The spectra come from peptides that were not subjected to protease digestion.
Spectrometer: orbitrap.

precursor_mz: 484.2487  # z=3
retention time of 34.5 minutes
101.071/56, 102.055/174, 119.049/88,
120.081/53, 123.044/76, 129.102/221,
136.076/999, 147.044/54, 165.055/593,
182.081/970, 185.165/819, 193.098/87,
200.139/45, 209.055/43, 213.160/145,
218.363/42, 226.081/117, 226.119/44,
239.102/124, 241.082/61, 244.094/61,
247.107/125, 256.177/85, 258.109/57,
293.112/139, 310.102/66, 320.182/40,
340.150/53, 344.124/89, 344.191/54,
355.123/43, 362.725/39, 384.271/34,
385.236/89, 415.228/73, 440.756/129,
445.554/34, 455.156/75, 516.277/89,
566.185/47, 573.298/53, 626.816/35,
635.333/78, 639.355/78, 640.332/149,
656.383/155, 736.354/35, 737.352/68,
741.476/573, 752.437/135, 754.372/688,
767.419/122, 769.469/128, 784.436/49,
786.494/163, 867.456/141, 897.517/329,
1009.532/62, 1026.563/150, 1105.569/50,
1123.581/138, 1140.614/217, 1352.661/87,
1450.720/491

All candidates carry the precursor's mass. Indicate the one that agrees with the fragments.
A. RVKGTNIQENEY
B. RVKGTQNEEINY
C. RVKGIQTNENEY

A. Number of matched b and y ions: 10 for A, 5 for B and 7 for C.

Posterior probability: 99%
Fragment ions: 101.071: Q immonium | 102.055: E immonium | 120.081: b2-NH3^2 | 136.076: Y immonium | 182.081: y1 | 256.177: b2 | 293.112: y2-H2O | 320.182: b6-NH3^2 | 384.271: b3 | 385.236: b7^2 | 440.756: b8-NH3^2 | 626.816: b11-NH3^2 | 635.333: b11^2 | 639.355: b6-NH3 | 656.383: b6 | 741.476: a7 | 752.437: b7-NH3 | 769.469: b7 | 897.517: b8 | 1009.532: b9-NH3 | 1026.563: b9 | 1123.581: b10-NH3 | 1140.614: b10 | 1450.720: precursor
Probably co-isolated: VINKTATGY (2+), giving 213.160: b2 | 239.102: y2 | 340.150: y3 | 640.332: y6 | 754.372: y7 | 867.456: y8